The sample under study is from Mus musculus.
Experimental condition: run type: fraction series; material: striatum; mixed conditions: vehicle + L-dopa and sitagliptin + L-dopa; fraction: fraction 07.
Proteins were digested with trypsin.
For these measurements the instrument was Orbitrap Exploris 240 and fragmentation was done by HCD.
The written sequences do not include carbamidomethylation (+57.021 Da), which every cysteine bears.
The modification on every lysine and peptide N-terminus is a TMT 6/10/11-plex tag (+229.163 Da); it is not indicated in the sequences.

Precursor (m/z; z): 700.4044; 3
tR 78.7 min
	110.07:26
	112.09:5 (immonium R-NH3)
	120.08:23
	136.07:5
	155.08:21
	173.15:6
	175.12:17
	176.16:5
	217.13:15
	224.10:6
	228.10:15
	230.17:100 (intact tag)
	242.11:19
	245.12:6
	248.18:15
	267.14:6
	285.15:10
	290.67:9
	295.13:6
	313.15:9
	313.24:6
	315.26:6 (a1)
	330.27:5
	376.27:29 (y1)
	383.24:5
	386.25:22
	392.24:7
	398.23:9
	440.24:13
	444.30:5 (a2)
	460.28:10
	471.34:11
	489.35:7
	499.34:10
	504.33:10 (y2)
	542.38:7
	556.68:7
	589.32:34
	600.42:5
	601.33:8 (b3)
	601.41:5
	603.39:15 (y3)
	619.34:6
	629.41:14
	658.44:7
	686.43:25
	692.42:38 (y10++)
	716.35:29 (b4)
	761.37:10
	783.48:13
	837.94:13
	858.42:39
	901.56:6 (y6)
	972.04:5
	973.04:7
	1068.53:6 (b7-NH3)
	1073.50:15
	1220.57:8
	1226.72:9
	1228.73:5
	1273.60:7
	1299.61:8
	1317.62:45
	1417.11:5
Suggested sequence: LEEDVRNLNAIVQK (90%)
Modifications: only the fixed ones; Backbone bonds with an ion: 6 of 13; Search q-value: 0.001; Observed mass: 2098.191 Da